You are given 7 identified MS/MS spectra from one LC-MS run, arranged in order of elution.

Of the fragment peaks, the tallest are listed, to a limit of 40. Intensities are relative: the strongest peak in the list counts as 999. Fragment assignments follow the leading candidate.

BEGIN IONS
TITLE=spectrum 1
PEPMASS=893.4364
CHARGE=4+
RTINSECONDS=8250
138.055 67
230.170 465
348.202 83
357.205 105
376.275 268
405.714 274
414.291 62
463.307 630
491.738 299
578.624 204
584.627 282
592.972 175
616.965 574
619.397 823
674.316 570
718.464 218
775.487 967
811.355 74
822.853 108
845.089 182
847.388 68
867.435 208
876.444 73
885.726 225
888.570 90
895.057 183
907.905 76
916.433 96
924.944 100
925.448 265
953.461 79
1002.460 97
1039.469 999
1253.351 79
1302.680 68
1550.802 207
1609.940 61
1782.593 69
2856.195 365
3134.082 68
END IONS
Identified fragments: 230.170 (tag ion) | 376.275 (y1) | 463.307 (y2) | 578.624 (b13^3+) | 616.965 (b14^3+) | 619.397 (y4) | 674.316 (b16^3+) | 718.464 (y5) | 775.487 (y6) | 811.355 (b5) | 867.435 (b13^2+) | 888.570 (y7) | 895.057 (b22^3+) | 916.433 (b14-NH3^2+) | 924.944 (b14^2+) | 953.461 (b15^2+) | 1002.460 (b16-NH3^2+) | 1039.469 (b7) | 1550.802 (y13)
Putative peptide: [+229.1629]-SGNC[+57.0215]YLDIRPRGDN[+0.9840]GDTAC[+57.0215]SNEIGVGVSK[+229.1629] [90%]
Calculated mass: 3569.7244 Da
Mass error: -2.2 ppm

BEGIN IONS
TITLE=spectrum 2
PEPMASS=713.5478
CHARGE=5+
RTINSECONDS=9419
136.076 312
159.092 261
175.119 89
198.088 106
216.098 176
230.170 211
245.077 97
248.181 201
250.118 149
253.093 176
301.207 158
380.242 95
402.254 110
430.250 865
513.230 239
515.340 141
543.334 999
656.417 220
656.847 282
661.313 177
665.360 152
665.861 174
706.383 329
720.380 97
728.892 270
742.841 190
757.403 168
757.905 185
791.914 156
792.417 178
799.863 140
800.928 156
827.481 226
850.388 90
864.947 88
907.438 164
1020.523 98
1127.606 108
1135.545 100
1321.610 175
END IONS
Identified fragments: 136.076 (imm(Y)) | 159.092 (imm(W)) | 198.088 (internal SQ-H2O) | 216.098 (internal SQ) | 230.170 (tag ion) | 245.077 (internal ED) | 253.093 (internal HD) | 301.207 (b1) | 402.254 (a2) | 430.250 (b2) | 513.230 (y4) | 515.340 (a3) | 543.334 (b3) | 656.417 (b4) | 661.313 (y11^2+) | 742.841 (y12^2+) | 799.863 (y13^2+) | 827.481 (b6) | 850.388 (y14^2+) | 907.438 (y7) | 1020.523 (y8) | 1127.606 (b8) | 1135.545 (y9) | 1321.610 (y11)
Putative peptide: [+229.1629]-AEILGNWNM[+15.9949]FVGSQATNYGEDLTRHHDEL as its M+1 isotope [85%]
Calculated mass: 3561.6786 Da

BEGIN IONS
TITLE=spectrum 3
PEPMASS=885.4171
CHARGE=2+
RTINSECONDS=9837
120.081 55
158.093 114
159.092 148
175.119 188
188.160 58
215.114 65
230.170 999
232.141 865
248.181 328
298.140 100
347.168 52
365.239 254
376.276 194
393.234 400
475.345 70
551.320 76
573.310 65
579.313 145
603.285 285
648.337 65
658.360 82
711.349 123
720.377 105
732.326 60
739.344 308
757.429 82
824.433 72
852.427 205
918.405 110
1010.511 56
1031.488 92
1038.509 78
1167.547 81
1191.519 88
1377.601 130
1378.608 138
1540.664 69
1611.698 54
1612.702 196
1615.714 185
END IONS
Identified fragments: 158.093 (y1-NH3) | 159.092 (imm(W)) | 175.119 (y1) | 215.114 (y2-NH3) | 230.170 (tag ion) | 232.141 (y2) | 347.168 (y3) | 365.239 (a1) | 393.234 (b1) | 551.320 (a2) | 579.313 (b2) | 603.285 (y6) | 711.349 (a3) | 732.326 (y7) | 739.344 (b3) | 824.433 (a4) | 852.427 (b4) | 918.405 (y8) | 1010.511 (a5) | 1031.488 (y9) | 1038.509 (b5) | 1167.547 (b6) | 1191.519 (y10) | 1377.601 (y11) | 1378.608 (y11 isotope)
Putative peptide: [+229.1629]-YWC[+57.0215]LWEGAQN[+0.9840]GR [99%]
Calculated mass: 1768.8194 Da
Mass error: +0.1 ppm

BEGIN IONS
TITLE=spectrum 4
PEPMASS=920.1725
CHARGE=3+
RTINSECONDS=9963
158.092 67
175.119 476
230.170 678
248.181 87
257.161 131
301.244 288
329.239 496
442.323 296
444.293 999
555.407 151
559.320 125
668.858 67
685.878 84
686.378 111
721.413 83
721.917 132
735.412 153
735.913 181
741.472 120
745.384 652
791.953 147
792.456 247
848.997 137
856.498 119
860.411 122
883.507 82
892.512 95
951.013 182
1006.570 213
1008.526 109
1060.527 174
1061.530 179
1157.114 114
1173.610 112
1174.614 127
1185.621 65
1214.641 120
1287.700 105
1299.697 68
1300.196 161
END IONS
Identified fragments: 158.092 (y1-NH3) | 175.119 (y1) | 230.170 (tag ion) | 257.161 (y2-NH3) | 301.244 (a1) | 329.239 (b1) | 442.323 (b2) | 444.293 (y4) | 555.407 (b3) | 559.320 (y5) | 685.878 (b11^2+) | 686.378 (b11^2+ isotope) | 735.412 (b12^2+) | 735.913 (b12^2+ isotope) | 741.472 (b5) | 745.384 (y7) | 791.953 (b13^2+) | 792.456 (b13^2+ isotope) | 856.498 (b6) | 860.411 (y8) | 883.507 (b15-NH3^2+) | 1060.527 (y10) | 1061.530 (y10 isotope) | 1173.610 (y11) | 1174.614 (y11 isotope)
Putative peptide: [+229.1629]-VILGEDREATGVLLSIDGEDGIVR as its M+3 isotope [99%]
Calculated mass: 2754.4966 Da

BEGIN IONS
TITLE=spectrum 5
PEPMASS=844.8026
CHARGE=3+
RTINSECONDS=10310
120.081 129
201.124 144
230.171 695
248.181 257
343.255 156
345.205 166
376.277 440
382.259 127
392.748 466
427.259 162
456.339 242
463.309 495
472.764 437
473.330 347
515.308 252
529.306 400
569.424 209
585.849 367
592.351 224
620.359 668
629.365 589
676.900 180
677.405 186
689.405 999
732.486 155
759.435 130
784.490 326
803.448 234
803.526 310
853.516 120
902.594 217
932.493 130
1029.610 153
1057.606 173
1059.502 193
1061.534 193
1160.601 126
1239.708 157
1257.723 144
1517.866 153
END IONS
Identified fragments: 201.124 (internal IS) | 230.171 (tag ion) | 345.205 (y4^2+) | 376.277 (y1) | 392.748 (b5^2+) | 463.309 (y2) | 472.764 (b6^2+) | 529.306 (b7^2+) | 585.849 (b8^2+) | 592.351 (y3) | 620.359 (b9-H2O^2+) | 629.365 (b9^2+) | 676.900 (b10-H2O^2+) | 677.405 (b10-H2O^2+ isotope) | 689.405 (y4) | 784.490 (b5) | 803.448 (y5) | 932.493 (y6) | 1029.610 (a7) | 1057.606 (b7) | 1061.534 (y7) | 1160.601 (y8) | 1239.708 (b9-H2O) | 1257.723 (b9)
Putative peptide: [+229.1629]-RAIVDC[+57.0215]IISIVEENPESK[+229.1629] as its M+2 isotope [99%]
Calculated mass: 2529.3878 Da

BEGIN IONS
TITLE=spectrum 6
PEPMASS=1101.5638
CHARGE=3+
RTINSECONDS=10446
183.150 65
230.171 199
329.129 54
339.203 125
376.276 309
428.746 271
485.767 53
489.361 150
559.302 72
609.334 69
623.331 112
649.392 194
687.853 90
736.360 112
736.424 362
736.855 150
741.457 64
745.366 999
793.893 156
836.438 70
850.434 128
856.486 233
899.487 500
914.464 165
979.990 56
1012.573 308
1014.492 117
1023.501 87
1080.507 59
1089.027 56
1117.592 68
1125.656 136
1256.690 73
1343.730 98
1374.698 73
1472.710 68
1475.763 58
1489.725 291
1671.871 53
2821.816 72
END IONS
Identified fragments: 230.171 (tag ion) | 339.203 (internal PIQ) | 376.276 (y1) | 428.746 (b5^2+) | 485.767 (b6^2+) | 489.361 (y2) | 559.302 (b7^2+) | 623.331 (b8^2+) | 649.392 (y3) | 687.853 (b9^2+) | 736.360 (b10-H2O^2+) | 736.424 (y4) | 736.855 (b10-NH3^2+) | 741.457 (b4) | 745.366 (b10^2+) | 793.893 (b11^2+) | 850.434 (b12^2+) | 856.486 (b5) | 899.487 (y5) | 914.464 (b13^2+) | 979.990 (b14^2+) | 1012.573 (y6) | 1014.492 (b15-H2O^2+) | 1023.501 (b15^2+) | 1080.507 (b16-NH3^2+) | 1089.027 (b16^2+) | 1117.592 (b7) | 1125.656 (y7) | 1256.690 (y8) | 1343.730 (y9) | 1374.698 (b9) | 1472.710 (b10-NH3) | 1489.725 (b10)
Putative peptide: [+229.1629]-RNLQDNFQEDPIQMSMIIYSC[+57.0215]LK[+229.1629] as its M+1 isotope [99%]
Calculated mass: 3300.6711 Da

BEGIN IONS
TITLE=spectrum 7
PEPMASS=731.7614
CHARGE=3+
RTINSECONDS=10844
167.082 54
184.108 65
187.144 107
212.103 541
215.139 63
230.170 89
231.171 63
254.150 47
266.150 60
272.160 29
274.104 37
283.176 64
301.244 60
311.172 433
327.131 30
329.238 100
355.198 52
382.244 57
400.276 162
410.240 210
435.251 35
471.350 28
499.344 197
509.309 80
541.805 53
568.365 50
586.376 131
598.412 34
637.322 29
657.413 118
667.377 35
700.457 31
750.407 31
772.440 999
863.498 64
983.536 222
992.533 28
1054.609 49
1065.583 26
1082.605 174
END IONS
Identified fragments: 184.108 (internal PN-CO) | 187.144 (internal LT-CO) | 212.103 (internal PN) | 215.139 (internal LT) | 230.170 (tag ion) | 231.171 (y2) | 254.150 (internal TGL-H2O) | 272.160 (internal TGL) | 274.104 (internal SAD) | 301.244 (a1) | 311.172 (internal PNV) | 327.131 (internal DPN) | 329.238 (b1) | 400.276 (b2) | 410.240 (internal VPNV) | 471.350 (a3) | 499.344 (b3) | 509.309 (internal PNVVV) | 568.365 (b4-H2O) | 586.376 (b4) | 657.413 (b5) | 772.440 (b6) | 983.536 (b8) | 1054.609 (a9) | 1065.583 (b9-NH3) | 1082.605 (b9)
Putative peptide: [+229.1629]-VAVSADPNVPNVVVTGLTLV [90%]
Calculated mass: 2192.2619 Da
Mass error: +0.2 ppm

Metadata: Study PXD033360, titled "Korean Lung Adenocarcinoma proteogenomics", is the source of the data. In terms of species, the sample is from Homo sapiens. Sample details: material: lung tissue; clinical group: never-smoker lung adenocarcinoma without EGFR or ALK alteration; extract: tryptic peptides, high-pH reversed-phase fraction, global proteome; fraction: 8. Digestion protease: trypsin. Spectra were recorded on Q Exactive using HCD fragmentation.